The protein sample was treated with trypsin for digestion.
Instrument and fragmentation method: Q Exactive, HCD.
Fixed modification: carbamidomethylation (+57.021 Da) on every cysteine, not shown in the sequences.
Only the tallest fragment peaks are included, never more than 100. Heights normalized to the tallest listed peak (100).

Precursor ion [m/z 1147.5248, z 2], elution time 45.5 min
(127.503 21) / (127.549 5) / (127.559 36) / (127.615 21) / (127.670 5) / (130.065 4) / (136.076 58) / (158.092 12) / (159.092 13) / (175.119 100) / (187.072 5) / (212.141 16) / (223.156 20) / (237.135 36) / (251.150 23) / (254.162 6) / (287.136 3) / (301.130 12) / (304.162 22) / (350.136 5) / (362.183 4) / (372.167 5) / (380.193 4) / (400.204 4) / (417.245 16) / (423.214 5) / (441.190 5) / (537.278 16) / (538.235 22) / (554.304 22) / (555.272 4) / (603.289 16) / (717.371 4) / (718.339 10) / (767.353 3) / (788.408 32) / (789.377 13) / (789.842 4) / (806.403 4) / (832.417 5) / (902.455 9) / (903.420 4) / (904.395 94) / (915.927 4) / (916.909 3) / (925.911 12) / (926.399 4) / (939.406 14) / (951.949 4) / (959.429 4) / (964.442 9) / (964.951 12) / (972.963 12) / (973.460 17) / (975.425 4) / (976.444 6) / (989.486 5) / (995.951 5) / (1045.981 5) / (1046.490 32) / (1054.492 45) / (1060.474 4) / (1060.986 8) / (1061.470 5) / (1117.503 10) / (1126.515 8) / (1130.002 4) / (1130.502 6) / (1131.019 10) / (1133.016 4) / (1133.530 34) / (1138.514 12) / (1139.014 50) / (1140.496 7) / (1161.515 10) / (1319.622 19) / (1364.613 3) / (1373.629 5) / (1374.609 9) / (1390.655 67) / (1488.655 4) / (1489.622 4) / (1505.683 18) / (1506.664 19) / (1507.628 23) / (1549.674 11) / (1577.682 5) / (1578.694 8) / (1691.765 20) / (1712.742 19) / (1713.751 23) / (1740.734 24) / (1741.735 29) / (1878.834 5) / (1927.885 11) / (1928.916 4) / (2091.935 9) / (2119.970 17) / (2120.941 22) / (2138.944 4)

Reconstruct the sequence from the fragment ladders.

In neutral form, the 2+ precursor at m/z 1147.5248 has a mass of 2293.035 Da.

y ions in order from the C-terminus, measured from water plus a proton (19.018):
y1 175.119: +156.101 = R
y2 304.162: +129.043 = E
y3 417.245: +113.083 = L/I
y4 554.304: +137.059 = H
y5 717.371: +163.067 = Y
y6 788.408: +71.037 = A
y7 902.455: +114.047 = N
y8 989.486: +87.031 = S
y9 1046.490: +57.004 = G
y10 1133.530: +87.040 = S
y11 1319.622: +186.092 = W
y12 1390.655: +71.033 = A
y13 1505.683: +115.028 = D
y14 1691.765: +186.082 = W
Going from the last y ion to the whole peptide (MH+): 602.28 = a stretch that the mass alone does not identify

The b series goes from the N-terminus, and its starting value is a proton (1.007):
b(n) 187.072: +186.065 = possibly W, or A + D, or E + G
b(n) 350.136: +163.064 = Y
b(n) 603.289: +253.153 = possibly P + R
b(n) 789.377: +186.088 = W
b(n) 904.395: +115.018 = D
b(n) 975.425: +71.030 = A
b(n) 1161.515: +186.090 = W
b(n) 1577.682: +416.167 = a stretch that the mass alone does not identify
b(n) 1740.734: +163.052 = Y

From these steps alone: <gap 186.065>Y<gap 253.153>WDAWSGSNAYHLER. Any L could be I.

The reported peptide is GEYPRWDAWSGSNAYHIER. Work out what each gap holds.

GE accounts for the 186.065 gap (calc. 186.064).
PR accounts for the 253.153 gap (calc. 253.154).
The peptide's calculated mass is 2293.030 Da.

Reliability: confident, 99%
Interpreted peaks: Imm-Y 136.08, y1-NH3 158.09, Imm-W 159.09, y1 175.12, b2 187.07, internal-HI-CO 223.16, internal-HI 251.15, internal-PR 254.16, y2-NH3 287.14, internal-YH 301.13, y2 304.16, b3 350.14, internal-HIE-H2O 362.18, internal-AYH 372.17, internal-HIE 380.19, y3 417.25, y4-NH3 537.28, y4 554.30, internal-PRWD 555.27, b5 603.29, y5 717.37, y6 788.41, b6 789.38, y7 902.46, b7 904.40, y15-NH3^2 915.93, b16^2 939.41, y16-NH3^2 964.44, y16-NH3^2 M+1 964.95, y16^2 972.96, y16^2 M+1 973.46, b8 975.43, y8 989.49, b17^2 995.95, y17-NH3^2 1045.98, y9 1046.49, y17^2 1054.49, b18^2 1060.47, y10 1133.53, prec-H2O^2 1138.51, prec-NH3^2 1139.01, b9 1161.52, y11 1319.62, y12-NH3 1373.63, b12-H2O 1374.61, y12 1390.66, b13-H2O 1488.66, b13-NH3 1489.62, y13 1505.68, b13 1506.66, b14 1577.68, b14 M+1 1578.69, y14 1691.77, a15 1712.74, a15 M+1 1713.75, b15 1740.73, b15 M+1 1741.74, y16-NH3 1927.89